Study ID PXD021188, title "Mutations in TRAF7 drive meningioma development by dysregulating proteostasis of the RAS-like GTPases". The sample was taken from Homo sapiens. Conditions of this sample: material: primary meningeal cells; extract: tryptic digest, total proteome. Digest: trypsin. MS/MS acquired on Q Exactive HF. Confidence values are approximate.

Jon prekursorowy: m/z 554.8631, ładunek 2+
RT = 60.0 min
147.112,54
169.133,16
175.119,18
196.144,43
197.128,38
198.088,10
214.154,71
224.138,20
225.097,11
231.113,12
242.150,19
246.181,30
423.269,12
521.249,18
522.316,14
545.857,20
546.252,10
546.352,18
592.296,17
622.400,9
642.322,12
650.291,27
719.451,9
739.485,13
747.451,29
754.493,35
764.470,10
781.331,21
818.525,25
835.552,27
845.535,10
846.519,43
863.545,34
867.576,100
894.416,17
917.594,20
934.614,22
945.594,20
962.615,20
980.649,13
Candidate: QIIGRPVVVK
Estimated probability: 0.99
Modifications: none
Formula: C51H93N15O12
Monoisotopic mass: 1107.7128 Da
Error: -1.1 ppm
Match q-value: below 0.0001
Measured neutral mass: 1107.712 Da
Matched peaks:
y1	147.11
y2	246.18
y7	754.49
y8	867.58
b2	242.15
b7	764.47
b8	863.55
b9	962.62
b2-H2O	224.14
b7-NH3	747.45
b8-H2O	845.54
b8-NH3	846.52
b8-H2O(2+)	423.27
b9-NH3	945.59
a2	214.15
a8	835.55
a9	934.61
precursor-H2O(2+)	545.86
precursor-NH3(2+)	546.35
PV-CO internal	169.13
PV internal	197.13